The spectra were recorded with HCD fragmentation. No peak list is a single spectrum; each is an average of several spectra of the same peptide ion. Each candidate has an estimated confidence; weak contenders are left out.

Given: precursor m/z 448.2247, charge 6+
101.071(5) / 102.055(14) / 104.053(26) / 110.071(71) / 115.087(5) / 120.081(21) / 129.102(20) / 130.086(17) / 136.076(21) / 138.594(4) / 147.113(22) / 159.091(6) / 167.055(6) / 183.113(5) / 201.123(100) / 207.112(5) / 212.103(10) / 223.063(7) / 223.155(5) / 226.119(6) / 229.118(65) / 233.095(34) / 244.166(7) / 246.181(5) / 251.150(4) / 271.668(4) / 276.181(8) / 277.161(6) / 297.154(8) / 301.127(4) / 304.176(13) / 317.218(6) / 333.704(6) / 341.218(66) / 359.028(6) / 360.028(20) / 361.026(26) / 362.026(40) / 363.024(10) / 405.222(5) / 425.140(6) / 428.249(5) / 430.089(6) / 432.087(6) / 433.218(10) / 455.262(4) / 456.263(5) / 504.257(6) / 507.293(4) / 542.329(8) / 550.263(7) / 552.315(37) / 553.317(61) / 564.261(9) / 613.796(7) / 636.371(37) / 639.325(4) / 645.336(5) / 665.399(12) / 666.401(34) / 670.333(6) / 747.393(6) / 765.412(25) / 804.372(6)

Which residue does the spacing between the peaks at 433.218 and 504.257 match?
The match is alanine (A): gap 71.039, residue mass 71.037.

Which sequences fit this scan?
RFEAYHWHVIHEIDGHDPQAVK 0.99

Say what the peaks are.
imm Q at 101.071, imm E at 102.055, imm H at 110.071, imm F at 120.081, y1-H2O at 129.102, y1-NH3 at 130.086, imm Y at 136.076, y1 at 147.113, imm W at 159.091, y2 at 246.181, y5++ at 271.668, a2 at 276.181, int PQA at 297.154, b2 at 304.176, y3 at 317.218, a3 at 405.222, int DGHD at 425.140, y4-NH3 at 428.249, b3 at 433.218, b4 at 504.257, y5 at 542.329, b8++ at 564.261, b9++ at 613.796, b10++ at 670.333, b6 at 804.372

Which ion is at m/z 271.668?
m/z 271.668 is due to y5++, that is, the last 5 residues (PQAVK), charge 2+.

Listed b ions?
b2, b3, b4, b6, b8, b9 and b10.

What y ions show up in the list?
y1, y2, y3 and y5.

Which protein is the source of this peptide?
Transketolase 2 (tktB, P33570), residues 203 to 224.